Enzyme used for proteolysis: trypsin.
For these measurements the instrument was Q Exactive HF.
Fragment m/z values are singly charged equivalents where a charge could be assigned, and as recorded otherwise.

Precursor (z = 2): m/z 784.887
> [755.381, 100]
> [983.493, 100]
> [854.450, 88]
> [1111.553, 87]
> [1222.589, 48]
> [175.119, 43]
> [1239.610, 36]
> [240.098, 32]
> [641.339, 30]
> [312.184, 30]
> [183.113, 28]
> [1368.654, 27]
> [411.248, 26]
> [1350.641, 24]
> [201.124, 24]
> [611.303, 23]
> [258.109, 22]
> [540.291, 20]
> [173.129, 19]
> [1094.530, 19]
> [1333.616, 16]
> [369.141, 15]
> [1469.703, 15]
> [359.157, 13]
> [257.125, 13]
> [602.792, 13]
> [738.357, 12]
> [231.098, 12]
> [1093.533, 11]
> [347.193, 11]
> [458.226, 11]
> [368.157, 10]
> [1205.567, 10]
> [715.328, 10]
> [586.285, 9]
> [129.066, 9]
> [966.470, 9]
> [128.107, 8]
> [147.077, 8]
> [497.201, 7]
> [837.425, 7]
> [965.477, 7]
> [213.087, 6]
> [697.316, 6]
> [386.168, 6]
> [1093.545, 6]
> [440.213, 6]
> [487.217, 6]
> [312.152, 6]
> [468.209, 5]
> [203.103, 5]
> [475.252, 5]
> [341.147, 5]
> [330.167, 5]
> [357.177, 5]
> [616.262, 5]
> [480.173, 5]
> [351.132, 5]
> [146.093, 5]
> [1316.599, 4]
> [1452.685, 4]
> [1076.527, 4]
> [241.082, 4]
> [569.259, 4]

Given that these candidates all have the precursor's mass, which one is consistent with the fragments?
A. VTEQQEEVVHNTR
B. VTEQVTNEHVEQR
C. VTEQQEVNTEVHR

Answer: C
Matched ions (b and y): 12 for A, 8 for B and 16 for C.

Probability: 99%
Peak identities:
  755.381 y6
  983.493 y8
  854.450 y7
  1111.553 y9
  1222.589 y10-NH3
  175.119 y1
  1239.610 y10
  240.098 internal EQ-H2O
  641.339 y5
  183.113 b2-H2O
  1368.654 y11
  411.248 y3
  1350.641 y11-H2O
  201.124 b2
  611.303 y10-H2O++
  258.109 internal EQ
  540.291 y4
  173.129 a2
  1094.530 y9-NH3
  1469.703 y12
  359.157 internal TEQ
  257.125 internal QQ
  738.357 y6-NH3
  231.098 internal TE
  1093.533 y9-H2O
  458.226 b4
  368.157 internal EQQ-H2O
  715.328 b6
  586.285 b5
  966.470 y8-NH3
  837.425 y7-NH3
  965.477 y8-H2O
  213.087 internal TE-H2O
  697.316 b6-H2O
  386.168 internal EQQ
  440.213 b4-H2O
  487.217 internal TEQQ
  203.103 internal TE-CO
  341.147 internal TEQ-H2O
  330.167 b3
  357.177 internal QEV
  1452.685 y12-NH3
  569.259 b5-NH3